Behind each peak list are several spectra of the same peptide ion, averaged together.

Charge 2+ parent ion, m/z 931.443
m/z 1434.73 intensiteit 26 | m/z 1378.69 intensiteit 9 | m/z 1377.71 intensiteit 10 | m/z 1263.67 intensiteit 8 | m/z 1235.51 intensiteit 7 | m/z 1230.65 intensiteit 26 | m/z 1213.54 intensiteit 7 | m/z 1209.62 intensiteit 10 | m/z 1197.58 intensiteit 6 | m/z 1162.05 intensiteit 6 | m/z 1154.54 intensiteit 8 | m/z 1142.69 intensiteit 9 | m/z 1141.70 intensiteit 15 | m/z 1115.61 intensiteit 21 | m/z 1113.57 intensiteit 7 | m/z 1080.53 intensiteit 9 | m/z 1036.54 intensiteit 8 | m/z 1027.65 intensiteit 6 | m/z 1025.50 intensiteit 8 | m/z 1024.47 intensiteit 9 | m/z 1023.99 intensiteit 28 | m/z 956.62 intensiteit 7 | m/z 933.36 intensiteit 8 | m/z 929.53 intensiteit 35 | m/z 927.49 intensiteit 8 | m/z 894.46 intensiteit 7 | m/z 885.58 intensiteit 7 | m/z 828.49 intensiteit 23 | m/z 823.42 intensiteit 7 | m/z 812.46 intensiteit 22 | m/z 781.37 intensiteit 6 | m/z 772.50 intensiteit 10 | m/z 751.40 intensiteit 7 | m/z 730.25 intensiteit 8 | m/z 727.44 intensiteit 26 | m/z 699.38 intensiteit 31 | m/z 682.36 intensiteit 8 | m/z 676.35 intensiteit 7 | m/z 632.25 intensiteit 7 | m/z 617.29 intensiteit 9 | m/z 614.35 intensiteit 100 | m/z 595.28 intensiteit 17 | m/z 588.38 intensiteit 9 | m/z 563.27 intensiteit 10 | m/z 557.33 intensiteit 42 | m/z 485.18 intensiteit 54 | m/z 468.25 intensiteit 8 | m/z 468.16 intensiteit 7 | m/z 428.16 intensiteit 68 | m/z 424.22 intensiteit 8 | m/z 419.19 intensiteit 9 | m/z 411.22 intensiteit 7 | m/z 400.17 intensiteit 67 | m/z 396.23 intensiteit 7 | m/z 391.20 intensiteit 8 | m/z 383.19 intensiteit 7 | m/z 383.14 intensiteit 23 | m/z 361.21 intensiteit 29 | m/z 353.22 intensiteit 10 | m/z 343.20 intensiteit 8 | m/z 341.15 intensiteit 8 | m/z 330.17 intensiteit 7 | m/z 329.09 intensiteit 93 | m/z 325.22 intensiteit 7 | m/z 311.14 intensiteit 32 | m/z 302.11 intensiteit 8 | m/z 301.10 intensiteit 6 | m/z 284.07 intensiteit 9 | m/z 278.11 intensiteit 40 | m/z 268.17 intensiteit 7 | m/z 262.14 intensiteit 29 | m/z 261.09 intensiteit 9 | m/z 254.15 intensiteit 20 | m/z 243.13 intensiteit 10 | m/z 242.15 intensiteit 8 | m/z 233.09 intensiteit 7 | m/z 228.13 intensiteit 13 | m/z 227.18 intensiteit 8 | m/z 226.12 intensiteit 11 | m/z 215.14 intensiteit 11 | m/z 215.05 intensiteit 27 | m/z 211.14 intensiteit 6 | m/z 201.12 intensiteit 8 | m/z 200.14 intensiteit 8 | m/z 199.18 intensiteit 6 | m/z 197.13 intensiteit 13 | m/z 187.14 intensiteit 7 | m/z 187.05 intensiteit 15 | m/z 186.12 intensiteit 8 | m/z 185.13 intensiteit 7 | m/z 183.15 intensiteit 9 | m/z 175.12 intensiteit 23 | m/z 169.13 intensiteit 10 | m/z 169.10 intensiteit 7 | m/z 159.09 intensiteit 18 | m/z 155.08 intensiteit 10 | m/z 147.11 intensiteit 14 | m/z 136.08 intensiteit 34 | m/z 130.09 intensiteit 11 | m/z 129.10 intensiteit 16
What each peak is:
y(1) +K	147.11
y(2) +D	262.14
y(3) +V	361.21
y(5) +PV	557.33
y(6) +G	614.35
y(7) +L	727.44
y(8) +T	828.49
y(9) +T	929.53
y(10) +W	1115.61
y(11) +D	1230.65
y(12) +F	1377.71
y(13) +G	1434.73
b(2) +C[+39.9949]A	215.05
b(3) +N	329.09
b(4) +V	428.16
b(5) +G	485.18
b(6) +F	632.25
b(8) +DW	933.36
y(1)-H2O	129.10
y(1)-NH3	130.09
y(3)-H2O	343.20
b(5)-NH3	468.16
b(7)-NH3	730.25
a(2)	187.05
a(3)	301.10
a(4)	400.17
int GP	155.08
int PV-CO	169.13
int TL-CO	187.14
int PV	197.13
int TL	215.14
int GPV	254.15
int LGP	268.17
int DW	302.11
int GPVV	353.22
int PVVD	411.22
int VGFD	419.19
W immonium	159.09
y(12) M+1	1378.69
Peptide matches:
* C[+39.9949]ANVGFDWTTLGPVVDK (confidence 99%)
Modifications: cyclised carbamidomethylation on C1; Calculated monoisotopic mass: 1860.8716 Da; Backbone bonds with an ion: 14 of 16; Protein: Nucleoside triphosphate pyrophosphohydrolase (mazG, P0AEY3); Protein positions: 152-168; Protein's organism: Escherichia coli; Order not shown by the fragments: C1-A2, P13-V14

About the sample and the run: The sample was taken from Escherichia coli. The spectra were recorded with HCD fragmentation.